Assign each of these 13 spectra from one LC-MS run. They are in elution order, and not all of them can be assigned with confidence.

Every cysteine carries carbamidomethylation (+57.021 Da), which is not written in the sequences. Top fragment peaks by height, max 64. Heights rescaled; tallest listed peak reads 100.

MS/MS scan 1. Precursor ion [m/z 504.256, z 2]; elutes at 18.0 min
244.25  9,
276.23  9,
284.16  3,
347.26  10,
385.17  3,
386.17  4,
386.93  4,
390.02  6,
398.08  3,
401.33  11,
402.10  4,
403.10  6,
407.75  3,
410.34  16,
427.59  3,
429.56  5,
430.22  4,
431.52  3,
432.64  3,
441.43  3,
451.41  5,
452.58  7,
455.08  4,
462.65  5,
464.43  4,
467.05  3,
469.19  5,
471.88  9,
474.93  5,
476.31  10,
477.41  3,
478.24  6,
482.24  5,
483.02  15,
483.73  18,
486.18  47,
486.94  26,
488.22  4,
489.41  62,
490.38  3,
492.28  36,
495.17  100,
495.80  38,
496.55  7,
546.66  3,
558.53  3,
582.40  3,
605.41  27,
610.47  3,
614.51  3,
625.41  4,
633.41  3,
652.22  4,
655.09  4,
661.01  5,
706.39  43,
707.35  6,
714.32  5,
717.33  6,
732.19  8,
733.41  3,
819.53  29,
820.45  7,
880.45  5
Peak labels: 276.23 (y2 +TR) | 347.26 (y3 +A) | 476.31 (y4 +E) | 605.41 (y5 +E) | 706.39 (y6 +T) | 819.53 (y7 +L) | 410.34 (y7++) | 401.33 (y7-H2O++) | 284.16 (b3-H2O) | 385.17 (b4-H2O) | 714.32 (b7-H2O) | 495.17 (parent-H2O++) | 477.41 (y4 M+1) | 707.35 (y6 M+1) | 820.45 (y7 M+1)
Plausible peptides:
1. STLTEEATR (confident, 99%)
Explained intensity: 40% | Order taken from the database: S1-T2, T8-R9

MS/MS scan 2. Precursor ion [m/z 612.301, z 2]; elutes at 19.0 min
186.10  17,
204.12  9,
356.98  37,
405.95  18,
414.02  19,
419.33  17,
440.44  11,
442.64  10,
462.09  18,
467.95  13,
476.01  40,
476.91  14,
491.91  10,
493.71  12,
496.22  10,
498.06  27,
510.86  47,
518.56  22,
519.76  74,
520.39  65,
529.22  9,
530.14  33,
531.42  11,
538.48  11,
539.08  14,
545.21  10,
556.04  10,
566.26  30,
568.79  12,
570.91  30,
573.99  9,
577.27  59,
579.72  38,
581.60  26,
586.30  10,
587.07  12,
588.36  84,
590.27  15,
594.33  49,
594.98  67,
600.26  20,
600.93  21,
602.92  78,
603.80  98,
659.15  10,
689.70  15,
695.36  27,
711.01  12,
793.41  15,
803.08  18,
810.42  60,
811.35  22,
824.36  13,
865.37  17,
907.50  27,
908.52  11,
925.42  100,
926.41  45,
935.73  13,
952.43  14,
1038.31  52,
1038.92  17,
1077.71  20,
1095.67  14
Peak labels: 204.12 (y2 +GK) | 566.26 (y5 +SFK) | 695.36 (y6 +E) | 810.42 (y7 +D) | 405.95 (y7++) | 925.42 (y8 +D) | 1038.31 (y9 +I) | 519.76 (y9++) | 577.27 (y10++ +N) | 186.10 (b2 +AN) | 529.22 (b5 +IDD) | 793.41 (y7-NH3) | 510.86 (b9++ or y9-H2O++) | 811.35 (y7 M+1) | 926.41 (y8 M+1)
Plausible peptides:
1. ANIDDESFKGK (confident, 99%)
Explained intensity: 33% | Order taken from the database: S7-K9, G10-K11

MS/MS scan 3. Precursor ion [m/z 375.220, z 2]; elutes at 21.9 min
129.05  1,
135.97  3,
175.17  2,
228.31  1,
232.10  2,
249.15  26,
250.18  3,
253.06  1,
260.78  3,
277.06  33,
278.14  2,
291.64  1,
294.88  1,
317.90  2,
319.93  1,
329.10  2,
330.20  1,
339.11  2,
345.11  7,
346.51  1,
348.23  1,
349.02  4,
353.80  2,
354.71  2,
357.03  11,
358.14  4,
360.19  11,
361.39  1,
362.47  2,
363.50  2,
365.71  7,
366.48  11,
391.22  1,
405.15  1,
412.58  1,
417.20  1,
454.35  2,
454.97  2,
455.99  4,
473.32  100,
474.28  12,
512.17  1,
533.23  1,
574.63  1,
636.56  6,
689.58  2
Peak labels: 232.10 (y2 +GR) | 345.11 (y3 +L) | 366.48 (parent-H2O++)
Plausible peptides:
1. IFGSLGR (likely, 75%)
2. LGFSAVR (unlikely, 15%)
More than one sequence is compatible with the scan.

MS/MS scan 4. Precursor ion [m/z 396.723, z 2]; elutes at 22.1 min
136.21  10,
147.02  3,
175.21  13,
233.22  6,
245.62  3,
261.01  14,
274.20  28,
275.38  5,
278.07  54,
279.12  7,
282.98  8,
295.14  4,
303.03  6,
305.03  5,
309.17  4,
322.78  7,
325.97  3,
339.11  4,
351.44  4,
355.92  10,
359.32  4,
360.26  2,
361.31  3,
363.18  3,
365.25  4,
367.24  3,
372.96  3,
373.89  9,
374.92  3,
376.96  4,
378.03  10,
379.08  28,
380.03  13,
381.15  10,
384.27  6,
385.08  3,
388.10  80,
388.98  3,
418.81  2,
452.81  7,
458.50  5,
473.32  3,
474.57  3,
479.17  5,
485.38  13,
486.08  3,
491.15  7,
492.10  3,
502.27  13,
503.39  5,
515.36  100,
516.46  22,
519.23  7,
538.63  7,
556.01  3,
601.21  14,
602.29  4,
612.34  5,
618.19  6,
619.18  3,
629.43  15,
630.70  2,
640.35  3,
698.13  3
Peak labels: 175.21 (y1 +R) | 274.20 (y2 +V) | 515.36 (y5 +GAL) | 629.43 (y6 +N) | 278.07 (b2 +YN) | 519.23 (b5 +GAL) | 612.34 (y6-NH3) | 261.01 (b2-NH3) | 502.27 (b5-NH3) | 388.10 (parent-H2O++) | 503.39 (b5-NH3 M+1) | 516.46 (y5 M+1)
Plausible peptides:
1. YNGALVR (confident, 98%)
Explained intensity: 55% | Order taken from the database: G3-L5

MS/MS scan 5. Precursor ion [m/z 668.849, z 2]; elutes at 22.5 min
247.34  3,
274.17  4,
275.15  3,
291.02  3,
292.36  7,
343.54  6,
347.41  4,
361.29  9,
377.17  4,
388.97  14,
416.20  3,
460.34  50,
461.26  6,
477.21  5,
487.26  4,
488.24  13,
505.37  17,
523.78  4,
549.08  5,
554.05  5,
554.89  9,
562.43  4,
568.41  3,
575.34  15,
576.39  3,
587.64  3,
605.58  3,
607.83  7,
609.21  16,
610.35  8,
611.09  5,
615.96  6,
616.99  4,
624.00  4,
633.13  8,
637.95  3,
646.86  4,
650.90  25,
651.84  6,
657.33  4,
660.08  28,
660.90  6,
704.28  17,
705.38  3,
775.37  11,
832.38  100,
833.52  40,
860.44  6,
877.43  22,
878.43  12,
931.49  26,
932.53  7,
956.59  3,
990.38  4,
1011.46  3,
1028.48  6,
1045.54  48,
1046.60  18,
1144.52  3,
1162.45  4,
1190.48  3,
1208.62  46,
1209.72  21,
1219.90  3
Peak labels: 460.34 (y4) | 575.34 (y5 +D) | 704.28 (y6 +E) | 775.37 (y7 +A) | 832.38 (y8 +G) | 931.49 (y9 +V) | 1045.54 (y10 +N) | 1208.62 (y11 +Y) | 505.37 (b4) | 562.43 (b5 +G) | 877.43 (b8 +AED) | 990.38 (b9 +L) | 1162.45 (b11 +TA) | 1028.48 (y10-NH3) | 274.17 (b2-H2O) | 487.26 (b4-H2O) | 488.24 (b4-NH3) | 860.44 (b8-NH3) | 1144.52 (b11-H2O) | 477.21 (a4) | 660.08 (parent-H2O++) | 461.26 (y4 M+1) | 576.39 (y5 M+1) | 705.38 (y6 M+1) | 833.52 (y8 M+1) | 878.43 (b8 M+1) | 932.53 (y9 M+1) | 1046.60 (y10 M+1) | 1209.72 (y11 M+1)
Plausible peptides:
1. KYNVGAEDLTAR (confident, 99%)
Explained intensity: 72% | Order taken from the database: T10-A11

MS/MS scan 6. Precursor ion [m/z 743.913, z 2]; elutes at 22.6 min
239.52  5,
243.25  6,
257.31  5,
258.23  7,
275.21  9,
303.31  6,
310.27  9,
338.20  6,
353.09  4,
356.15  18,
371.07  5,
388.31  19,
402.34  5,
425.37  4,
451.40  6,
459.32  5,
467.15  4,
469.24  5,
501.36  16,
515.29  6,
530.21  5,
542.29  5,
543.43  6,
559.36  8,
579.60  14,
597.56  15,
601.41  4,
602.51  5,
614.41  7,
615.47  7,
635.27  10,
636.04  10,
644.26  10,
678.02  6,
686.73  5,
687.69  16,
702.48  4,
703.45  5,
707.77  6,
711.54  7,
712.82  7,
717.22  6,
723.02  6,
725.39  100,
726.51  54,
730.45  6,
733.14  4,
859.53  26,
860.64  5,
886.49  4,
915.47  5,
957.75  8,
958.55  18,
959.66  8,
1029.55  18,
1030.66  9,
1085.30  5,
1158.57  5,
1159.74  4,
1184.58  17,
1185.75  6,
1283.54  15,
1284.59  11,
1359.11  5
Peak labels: 303.31 (y3 +VGK) | 402.34 (y4 +V) | 530.21 (y5 +K) | 601.41 (y6 +A) | 730.45 (y7 +E) | 859.53 (y8 +E) | 958.55 (y9 +V) | 1029.55 (y10 +A) | 515.29 (y10++) | 1158.57 (y11 +E) | 644.26 (y12++ +Q) | 687.69 (y13++ +S) | 886.49 (b8) | 1184.58 (b11 +AKV) | 1283.54 (b12 +V) | 501.36 (a5) | 860.64 (y8 M+1) | 959.66 (y9 M+1) | 1030.66 (y10 M+1) | 1159.74 (y11 M+1) | 1185.75 (b11 M+1) | 1284.59 (b12 M+1)
Plausible peptides:
1. ISQEAVEEAKVVGK (confident, 99%)
Explained intensity: 34% | Order taken from the database: G13-K14

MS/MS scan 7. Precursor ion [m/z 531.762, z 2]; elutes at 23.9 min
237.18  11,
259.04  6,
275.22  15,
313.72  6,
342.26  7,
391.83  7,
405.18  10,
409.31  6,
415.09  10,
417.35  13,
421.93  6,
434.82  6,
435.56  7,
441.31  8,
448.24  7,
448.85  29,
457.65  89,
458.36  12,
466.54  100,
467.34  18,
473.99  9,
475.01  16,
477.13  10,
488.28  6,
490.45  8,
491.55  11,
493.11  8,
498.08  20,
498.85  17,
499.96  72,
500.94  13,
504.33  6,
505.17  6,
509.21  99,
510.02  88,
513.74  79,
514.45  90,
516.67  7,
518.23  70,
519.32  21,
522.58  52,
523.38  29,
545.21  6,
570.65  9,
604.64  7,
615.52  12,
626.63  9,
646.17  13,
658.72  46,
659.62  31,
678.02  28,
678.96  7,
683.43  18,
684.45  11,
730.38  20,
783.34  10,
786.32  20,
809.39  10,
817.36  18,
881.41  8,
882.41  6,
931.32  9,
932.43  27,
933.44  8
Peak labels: 448.24 (y4) | 545.21 (y5 +P) | 786.32 (y7 +KL) | 458.36 (y8++ +E) | 405.18 (b3 +M[Oxidation]EK) | 518.23 (b4 +L) | 730.38 (b6 +PD) | 817.36 (b7 +S) | 931.32 (b8 +N) | 466.54 (b8++) | 259.04 (b2-H2O) | 522.58 (parent-H2O++) | 519.32 (b4 M+1)
Plausible peptides:
1. M[Oxidation]EKLPDSNL (confident, 99%)
Explained intensity: 24% | Order taken from the database: none

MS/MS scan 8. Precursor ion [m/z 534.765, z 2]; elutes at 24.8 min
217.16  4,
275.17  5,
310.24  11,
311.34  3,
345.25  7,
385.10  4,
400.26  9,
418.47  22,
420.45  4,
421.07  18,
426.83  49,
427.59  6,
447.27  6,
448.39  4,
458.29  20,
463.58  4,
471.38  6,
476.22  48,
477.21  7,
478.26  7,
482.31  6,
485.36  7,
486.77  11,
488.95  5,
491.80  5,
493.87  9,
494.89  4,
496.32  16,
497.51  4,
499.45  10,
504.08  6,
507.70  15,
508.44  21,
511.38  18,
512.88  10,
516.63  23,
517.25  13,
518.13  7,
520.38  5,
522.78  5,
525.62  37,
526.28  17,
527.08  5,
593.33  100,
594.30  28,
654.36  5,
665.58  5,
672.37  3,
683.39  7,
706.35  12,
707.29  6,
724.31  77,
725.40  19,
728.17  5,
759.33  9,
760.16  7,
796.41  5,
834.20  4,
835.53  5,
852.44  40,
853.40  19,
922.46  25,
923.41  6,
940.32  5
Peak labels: 310.24 (y2 +YK) | 496.32 (y3 +W) | 593.33 (y4 +P) | 724.31 (y5 +M) | 852.44 (y6 +K) | 426.83 (y6++) | 217.16 (b2 +SE) | 345.25 (b3 +K) | 476.22 (b4 +M) | 759.33 (b6 +PW) | 922.46 (b7 +Y) | 478.26 (y3-H2O) | 706.35 (y5-H2O) | 835.53 (y6-NH3) | 458.29 (b4-H2O) | 525.62 (parent-H2O++) | 477.21 (b4 M+1) | 497.51 (y3 M+1) | 594.30 (y4 M+1) | 725.40 (y5 M+1) | 853.40 (y6 M+1) | 923.41 (b7 M+1)
Plausible peptides:
1. SEKMPWYK (confident, 99%)
Explained intensity: 61% | Order taken from the database: S1-E2

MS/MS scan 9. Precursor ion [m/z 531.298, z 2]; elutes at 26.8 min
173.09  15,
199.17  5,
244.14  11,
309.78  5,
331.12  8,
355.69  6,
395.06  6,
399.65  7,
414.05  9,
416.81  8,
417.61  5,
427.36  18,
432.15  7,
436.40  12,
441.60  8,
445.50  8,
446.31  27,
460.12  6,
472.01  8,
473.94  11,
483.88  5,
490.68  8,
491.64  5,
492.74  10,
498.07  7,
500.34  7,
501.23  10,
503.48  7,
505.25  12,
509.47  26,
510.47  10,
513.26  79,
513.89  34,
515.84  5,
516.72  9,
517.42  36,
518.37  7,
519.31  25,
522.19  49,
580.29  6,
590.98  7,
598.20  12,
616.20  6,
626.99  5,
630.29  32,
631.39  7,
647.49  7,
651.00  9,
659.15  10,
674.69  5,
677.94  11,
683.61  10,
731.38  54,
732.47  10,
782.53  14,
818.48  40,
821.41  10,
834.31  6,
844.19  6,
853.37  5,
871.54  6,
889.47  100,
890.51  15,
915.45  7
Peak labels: 446.31 (y4) | 517.42 (y5 +A) | 630.29 (y6 +L) | 818.48 (y8 +ST) | 889.47 (y9 +A) | 173.09 (b2 +TA) | 244.14 (b3 +A) | 432.15 (b5 +ST) | 616.20 (b7 +LA) | 915.45 (b10 +DIA) | 500.34 (y5-NH3) | 871.54 (y9-H2O) | 436.40 (y9-H2O++) | 331.12 (b4 or y3) | 731.38 (y7 or b8) | 522.19 (parent-H2O++) | 518.37 (y5 M+1) | 631.39 (y6 M+1) | 890.51 (y9 M+1)
Plausible peptides:
1. TAASTLADIAK (confident, 99%)
Explained intensity: 47% | Order taken from the database: T1-A2, S4-T5, D8-A10

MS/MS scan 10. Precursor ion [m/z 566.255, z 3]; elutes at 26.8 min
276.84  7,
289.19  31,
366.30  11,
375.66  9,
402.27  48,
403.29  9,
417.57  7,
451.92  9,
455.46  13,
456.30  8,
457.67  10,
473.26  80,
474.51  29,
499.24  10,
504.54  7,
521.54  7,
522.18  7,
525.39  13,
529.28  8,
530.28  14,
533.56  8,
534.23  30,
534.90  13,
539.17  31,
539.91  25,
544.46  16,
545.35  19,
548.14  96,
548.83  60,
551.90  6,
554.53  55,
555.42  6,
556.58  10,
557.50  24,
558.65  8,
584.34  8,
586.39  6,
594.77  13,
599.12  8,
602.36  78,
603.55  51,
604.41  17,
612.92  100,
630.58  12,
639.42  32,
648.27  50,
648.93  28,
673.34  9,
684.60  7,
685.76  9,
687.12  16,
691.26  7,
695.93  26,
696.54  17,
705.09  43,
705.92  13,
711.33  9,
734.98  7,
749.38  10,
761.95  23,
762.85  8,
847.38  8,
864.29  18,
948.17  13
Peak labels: 289.19 (y2 +NR) | 402.27 (y3 +L) | 473.26 (y4 +A) | 602.36 (y5 +E) | 749.38 (y6 +F) | 556.58 (y9++ +SCD) | 499.24 (b4) | 586.39 (b5 +S) | 673.34 (b6 +S) | 548.14 (b9++ +CDF) | 612.92 (b10++ +E) | 648.27 (b11++ +A) | 705.09 (b12++ +L) | 761.95 (b13++ +N) | 584.34 (y5-H2O) | 847.38 (y7-NH3) | 639.42 (b11-H2O++) | 695.93 (b12-H2O++) | 403.29 (y3 M+1)
Plausible peptides:
1. M[Oxidation]HTLSSCDFEALNR (confident, 99%)
Explained intensity: 49% | Order taken from the database: M1-L4, C7-D8

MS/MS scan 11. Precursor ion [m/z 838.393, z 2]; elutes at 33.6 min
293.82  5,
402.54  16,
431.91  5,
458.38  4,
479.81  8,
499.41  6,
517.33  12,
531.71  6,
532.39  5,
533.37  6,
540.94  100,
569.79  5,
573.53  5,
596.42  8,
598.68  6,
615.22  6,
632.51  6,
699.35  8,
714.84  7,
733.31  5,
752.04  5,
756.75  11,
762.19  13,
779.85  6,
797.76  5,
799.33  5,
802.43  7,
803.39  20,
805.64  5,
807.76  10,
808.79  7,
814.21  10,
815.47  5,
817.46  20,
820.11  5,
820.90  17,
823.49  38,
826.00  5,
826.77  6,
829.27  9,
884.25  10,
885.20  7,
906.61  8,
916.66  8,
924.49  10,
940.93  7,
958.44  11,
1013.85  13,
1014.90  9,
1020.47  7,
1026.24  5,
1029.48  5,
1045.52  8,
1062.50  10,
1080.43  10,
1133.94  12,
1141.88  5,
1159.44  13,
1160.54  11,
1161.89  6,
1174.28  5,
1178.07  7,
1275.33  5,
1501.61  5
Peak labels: 402.54 (y3 +RAR) | 517.33 (y4 +D) | 431.91 (y7++ +TED) | 1080.43 (y9 +FA) | 540.94 (y9++) | 756.75 (y13++) | 596.42 (b5) | 814.21 (b7 +FA) | 1159.44 (b10 +TED) | 1501.61 (b13 +DRA) | 499.41 (y4-H2O) | 615.22 (y5-NH3) | 1062.50 (y9-H2O) | 829.27 (parent-H2O++) | 1160.54 (b10 M+1)
Plausible peptides:
1. YGFIDFATEDDRAR (confident, 99%)
Explained intensity: 37% | Order taken from the database: G2-D5, F6-A7, T8-D10, R12-A13

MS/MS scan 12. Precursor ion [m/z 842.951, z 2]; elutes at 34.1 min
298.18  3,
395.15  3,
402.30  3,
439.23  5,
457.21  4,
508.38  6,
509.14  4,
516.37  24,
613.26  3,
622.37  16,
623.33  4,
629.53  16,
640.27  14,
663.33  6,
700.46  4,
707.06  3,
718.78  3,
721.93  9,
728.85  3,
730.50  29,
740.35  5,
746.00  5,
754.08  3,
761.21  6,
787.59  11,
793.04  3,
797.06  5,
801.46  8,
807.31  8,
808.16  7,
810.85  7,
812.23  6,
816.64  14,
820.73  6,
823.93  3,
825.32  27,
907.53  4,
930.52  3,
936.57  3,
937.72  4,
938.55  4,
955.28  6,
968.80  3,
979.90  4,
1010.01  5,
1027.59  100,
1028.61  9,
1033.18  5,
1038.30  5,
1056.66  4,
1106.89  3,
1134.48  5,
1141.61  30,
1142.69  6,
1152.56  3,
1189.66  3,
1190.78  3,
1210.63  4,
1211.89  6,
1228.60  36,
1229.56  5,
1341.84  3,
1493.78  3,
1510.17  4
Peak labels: 402.30 (y3 +NLR) | 516.37 (y4 +N) | 629.53 (y5 +L) | 730.50 (y6 +T) | 801.46 (y7 +A) | 930.52 (y8 +E) | 1027.59 (y9 +P) | 1141.61 (y10 +N) | 1228.60 (y11 +S) | 1341.84 (y12 +I) | 721.93 (y13++ +T) | 457.21 (b4) | 1056.66 (b10) | 1210.63 (y11-H2O) | 439.23 (b4-H2O) | 640.27 (b6-H2O) | 1152.56 (b11-NH3) | 1493.78 (b14-NH3) | 1028.61 (y9 M+1) | 1142.69 (y10 M+1) | 1229.56 (y11 M+1)
Plausible peptides:
1. ELTISNPEATLNNLR (confident, 99%)
Explained intensity: 57% | Order taken from the database: E1-L2, N13-R15

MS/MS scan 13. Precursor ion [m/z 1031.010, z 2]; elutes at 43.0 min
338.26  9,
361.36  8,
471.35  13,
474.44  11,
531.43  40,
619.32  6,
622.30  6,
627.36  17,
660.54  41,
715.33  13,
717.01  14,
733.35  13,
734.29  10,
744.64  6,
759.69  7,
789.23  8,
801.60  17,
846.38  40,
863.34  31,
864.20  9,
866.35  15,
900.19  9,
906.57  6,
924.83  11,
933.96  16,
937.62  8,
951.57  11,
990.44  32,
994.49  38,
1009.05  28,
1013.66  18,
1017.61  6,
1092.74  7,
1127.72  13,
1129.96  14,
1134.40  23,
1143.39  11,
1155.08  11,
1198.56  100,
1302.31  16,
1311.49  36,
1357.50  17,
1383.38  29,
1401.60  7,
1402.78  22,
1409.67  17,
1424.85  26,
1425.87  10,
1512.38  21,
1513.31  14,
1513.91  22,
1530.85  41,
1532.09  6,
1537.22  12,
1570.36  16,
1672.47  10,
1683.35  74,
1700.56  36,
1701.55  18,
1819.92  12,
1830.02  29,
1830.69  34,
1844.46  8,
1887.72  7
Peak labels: 361.36 (y3 +EGR) | 531.43 (y5 +GL) | 660.54 (y6 +E) | 759.69 (y7 +V) | 906.57 (y8 +M[Oxidation]) | 1198.56 (y10 +YE) | 1311.49 (y11 +L) | 1424.85 (y12 +L) | 1819.92 (y15 +MTY) | 863.34 (b7) | 1401.60 (b11) | 1530.85 (b12 +E) | 1830.02 (b15 +GLE) | 1017.61 (y9-H2O) | 619.32 (b5-H2O) | 733.35 (b6-NH3) | 846.38 (b7-NH3) | 1513.91 (b12-NH3) | 1127.72 (a9) | 474.44 (y4 or b4) | 864.20 (b7 M+1) | 1425.87 (y12 M+1)
Plausible peptides:
1. QIMTYLLYEM[Oxidation]VEGLEGR (confident, 99%)
Explained intensity: 42% | Order taken from the database: Q1-I2, M3-Y5, Y8-E9, G13-L14, G16-R17

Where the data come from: Organism: Trypanosoma brucei. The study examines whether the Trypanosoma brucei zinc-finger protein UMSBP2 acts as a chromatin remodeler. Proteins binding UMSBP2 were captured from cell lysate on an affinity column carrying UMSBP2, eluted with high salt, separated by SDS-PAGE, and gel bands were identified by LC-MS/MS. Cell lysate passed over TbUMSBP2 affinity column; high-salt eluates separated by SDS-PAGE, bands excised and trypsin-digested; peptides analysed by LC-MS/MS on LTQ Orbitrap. Recorded for this sample: material: cell lysate; treatment: affinity pull-down with TbUMSBP2 bait; extract: high-salt eluate, SDS-PAGE gel band, tryptic digest. Enzymatic digestion was performed using trypsin. Precursors were fragmented using CID; instrument: LTQ Orbitrap. Expect fragment mass errors of up to 0.5 m/z.